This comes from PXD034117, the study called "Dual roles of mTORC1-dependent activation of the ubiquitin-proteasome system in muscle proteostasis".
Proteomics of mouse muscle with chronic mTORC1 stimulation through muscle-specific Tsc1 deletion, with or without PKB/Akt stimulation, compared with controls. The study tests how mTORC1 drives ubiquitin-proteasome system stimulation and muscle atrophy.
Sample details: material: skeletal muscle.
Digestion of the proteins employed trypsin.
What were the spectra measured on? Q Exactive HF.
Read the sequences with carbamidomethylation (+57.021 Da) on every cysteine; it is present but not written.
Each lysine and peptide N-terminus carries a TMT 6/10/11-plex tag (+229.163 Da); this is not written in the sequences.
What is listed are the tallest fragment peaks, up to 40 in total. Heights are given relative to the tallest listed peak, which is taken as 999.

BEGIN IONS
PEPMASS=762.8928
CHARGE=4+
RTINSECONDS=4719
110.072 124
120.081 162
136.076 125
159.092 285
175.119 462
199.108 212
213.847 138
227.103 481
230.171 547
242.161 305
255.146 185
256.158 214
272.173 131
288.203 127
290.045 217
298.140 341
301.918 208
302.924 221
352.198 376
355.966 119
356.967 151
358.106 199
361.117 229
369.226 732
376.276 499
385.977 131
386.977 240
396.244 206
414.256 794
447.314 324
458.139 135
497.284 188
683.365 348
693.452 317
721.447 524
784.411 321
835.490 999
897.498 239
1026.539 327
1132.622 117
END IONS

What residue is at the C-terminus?
That is arginine (R).

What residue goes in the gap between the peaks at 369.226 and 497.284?
That is a gap of 128.058, so it matches glutamine (Q) (residue mass 128.059).

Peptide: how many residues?
A total of 25 residues.

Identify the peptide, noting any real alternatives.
{"PSPPINPEAIDTTCNSVELTWQPPR": 0.99}

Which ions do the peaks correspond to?
835.490 b6 | 414.256 b2 | 369.226 y3 | 230.171 intact tag | 721.447 b5 | 227.103 int PE | 175.119 y1 | 352.198 y3-NH3 | 683.365 y5 | 298.140 int PEA | 1026.539 y8 | 784.411 y6 | 693.452 a5 | 159.092 Imm-W | 897.498 y7 | 199.108 int PE-CO | 396.244 b2-H2O | 497.284 y4 | 255.146 y2-NH3 | 272.173 y2 | 1132.622 b9

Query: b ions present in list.
b2, b5, b6 and b9.